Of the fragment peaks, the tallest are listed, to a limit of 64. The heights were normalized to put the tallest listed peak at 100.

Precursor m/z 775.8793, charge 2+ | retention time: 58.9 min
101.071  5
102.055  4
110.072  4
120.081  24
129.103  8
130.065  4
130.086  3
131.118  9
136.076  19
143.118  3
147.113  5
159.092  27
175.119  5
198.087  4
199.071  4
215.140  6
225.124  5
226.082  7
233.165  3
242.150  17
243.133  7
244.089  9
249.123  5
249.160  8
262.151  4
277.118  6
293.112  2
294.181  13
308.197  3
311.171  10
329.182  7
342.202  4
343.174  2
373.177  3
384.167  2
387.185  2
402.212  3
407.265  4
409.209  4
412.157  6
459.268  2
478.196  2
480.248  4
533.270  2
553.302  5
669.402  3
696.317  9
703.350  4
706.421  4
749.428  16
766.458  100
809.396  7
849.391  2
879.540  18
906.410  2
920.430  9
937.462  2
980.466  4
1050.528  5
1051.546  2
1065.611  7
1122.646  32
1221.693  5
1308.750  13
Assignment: ENWALQLSEADFK [0.99]
Chemical formula: C70H103N17O23 | Theoretical neutral mass: 1549.7413 Da | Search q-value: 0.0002 | Observed mass: 1549.744 Da | Order not shown by the fragments: E1-N2, W3-A4, S8-E9
Ion assignments:
  101.071 imm(Q)
  102.055 a1
  120.081 imm(F)
  129.103 y1-H2O
  130.086 y1-NH3
  147.113 y1
  159.092 imm(W)
  226.082 b2-H2O
  244.089 b2
  294.181 y2
  409.209 y3
  412.157 b3-H2O
  480.248 y4
  696.317 y6
  809.396 y7
  920.430 y8-NH3
  937.462 y8
  1050.528 y9
Further peaks fit a co-eluting peptide: LQSVGWIPPIVQGR, charge 2, m/z 775.45; its peaks: y1 175.119, b2 242.150, b3 329.182, y4 459.268, y6 669.402, y7 766.458, y8 879.540, y10 1122.646

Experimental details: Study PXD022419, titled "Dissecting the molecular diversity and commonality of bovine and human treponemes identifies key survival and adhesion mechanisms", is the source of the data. Conditions of this sample: organism: Treponema pedis; material: cell pellet. The protein sample was treated with trypsin for digestion. These spectra were measured on Q Exactive.